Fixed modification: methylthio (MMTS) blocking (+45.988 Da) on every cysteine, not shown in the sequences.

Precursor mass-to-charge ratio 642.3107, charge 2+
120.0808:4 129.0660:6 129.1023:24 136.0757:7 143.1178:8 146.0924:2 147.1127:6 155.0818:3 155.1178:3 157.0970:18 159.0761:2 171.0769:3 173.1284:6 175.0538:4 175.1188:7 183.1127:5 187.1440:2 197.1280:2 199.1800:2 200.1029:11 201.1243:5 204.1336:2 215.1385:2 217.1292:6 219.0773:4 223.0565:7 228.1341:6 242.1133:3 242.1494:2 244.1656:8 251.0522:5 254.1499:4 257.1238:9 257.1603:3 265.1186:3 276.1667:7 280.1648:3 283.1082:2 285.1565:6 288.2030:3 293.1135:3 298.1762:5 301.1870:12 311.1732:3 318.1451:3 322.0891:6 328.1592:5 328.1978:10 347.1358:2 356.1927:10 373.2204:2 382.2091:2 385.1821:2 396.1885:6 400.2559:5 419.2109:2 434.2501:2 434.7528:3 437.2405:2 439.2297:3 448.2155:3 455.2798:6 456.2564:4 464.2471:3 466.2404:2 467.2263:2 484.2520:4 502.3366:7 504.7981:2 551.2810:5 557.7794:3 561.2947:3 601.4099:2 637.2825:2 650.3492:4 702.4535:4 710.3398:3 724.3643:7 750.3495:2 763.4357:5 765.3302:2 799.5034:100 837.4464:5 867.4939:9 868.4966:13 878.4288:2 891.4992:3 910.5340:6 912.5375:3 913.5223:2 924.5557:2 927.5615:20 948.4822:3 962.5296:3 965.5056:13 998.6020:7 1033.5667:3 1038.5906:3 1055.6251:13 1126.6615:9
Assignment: TCAAQLVSYPGK (probable, 90%)
Modified residues: only the fixed ones; Calculated monoisotopic mass: 1282.6050 Da; Mass error: +1.5 ppm; Cleavages seen: 10 of 11; Measured neutral mass: 1282.607 Da; Order not fixed by the main ion series: T1-C2
Explained peaks: y1-H2O = 129.1023, y3 = 301.1870, a2 = 223.0565, imm. Y = 136.0757, b3 = 322.0891, y1 = 147.1127, b2 = 251.0522, y7 = 763.4357, y5 = 551.2810, y6 = 650.3492, y10 = 1033.5667, y8 = 891.4992, y4 = 464.2471, y9 = 962.5296, y7-H2O²⁺ = 373.2204, y2 = 204.1336, y8-H2O²⁺ = 437.2405

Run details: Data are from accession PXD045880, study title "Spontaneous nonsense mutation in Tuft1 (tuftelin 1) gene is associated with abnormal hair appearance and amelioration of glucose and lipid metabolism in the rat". Sample: Rattus norvegicus. The proteins were cleaved with trypsin. The measurements used Orbitrap Exploris 480 as the mass spectrometer and HCD for fragmentation.